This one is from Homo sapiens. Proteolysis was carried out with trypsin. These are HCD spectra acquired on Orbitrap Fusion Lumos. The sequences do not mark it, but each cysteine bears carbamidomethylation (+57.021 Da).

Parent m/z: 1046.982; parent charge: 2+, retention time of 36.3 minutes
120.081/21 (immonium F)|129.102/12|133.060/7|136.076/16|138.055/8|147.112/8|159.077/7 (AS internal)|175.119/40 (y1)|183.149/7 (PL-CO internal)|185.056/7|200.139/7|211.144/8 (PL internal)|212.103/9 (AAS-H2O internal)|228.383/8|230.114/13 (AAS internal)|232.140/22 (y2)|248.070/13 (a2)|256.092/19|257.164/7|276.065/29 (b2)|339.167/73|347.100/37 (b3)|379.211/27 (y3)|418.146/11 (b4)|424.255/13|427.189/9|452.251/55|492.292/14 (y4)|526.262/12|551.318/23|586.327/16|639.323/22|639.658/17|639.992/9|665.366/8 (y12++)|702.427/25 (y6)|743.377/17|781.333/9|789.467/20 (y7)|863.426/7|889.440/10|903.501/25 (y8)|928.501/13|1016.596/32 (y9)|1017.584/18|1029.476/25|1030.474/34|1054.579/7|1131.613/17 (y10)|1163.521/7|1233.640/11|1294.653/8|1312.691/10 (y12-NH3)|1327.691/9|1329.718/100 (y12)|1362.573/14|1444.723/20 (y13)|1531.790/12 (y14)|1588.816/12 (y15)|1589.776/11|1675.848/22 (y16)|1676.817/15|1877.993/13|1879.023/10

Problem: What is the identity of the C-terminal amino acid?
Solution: Arginine, R.

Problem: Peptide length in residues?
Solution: Peptide length = 20 residues.

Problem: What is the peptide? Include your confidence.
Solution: N[Deamidated]CAASGSDPTDLNSPLLFGR
Estimated confidence: near certain, 99%

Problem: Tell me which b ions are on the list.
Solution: b2, b3 and b4.

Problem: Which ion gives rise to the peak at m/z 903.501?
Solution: Ion y8 is the peak at m/z 903.501: the last 8 residues (NSPLLFGR), charge 1+.